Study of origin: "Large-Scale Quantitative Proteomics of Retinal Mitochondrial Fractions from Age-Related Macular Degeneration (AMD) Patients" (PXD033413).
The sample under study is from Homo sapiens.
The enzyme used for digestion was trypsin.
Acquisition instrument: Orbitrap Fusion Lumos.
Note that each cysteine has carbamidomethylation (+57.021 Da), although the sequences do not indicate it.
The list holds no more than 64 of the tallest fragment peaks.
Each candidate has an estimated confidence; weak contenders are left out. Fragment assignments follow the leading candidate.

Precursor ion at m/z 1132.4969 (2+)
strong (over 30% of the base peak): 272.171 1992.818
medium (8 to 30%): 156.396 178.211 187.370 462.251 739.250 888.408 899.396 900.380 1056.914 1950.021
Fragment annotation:
y2 +PR: 272.17
b16: 1992.82
Peptide: FTGNFFYNYM(+15.99)MGIEFNPR
Chance of being right: 30%
Alternatives: FTGNFFYNYMM(+15.99)GIEFNPR 25%; none of these 45%
Same sequence; the site is what is uncertain.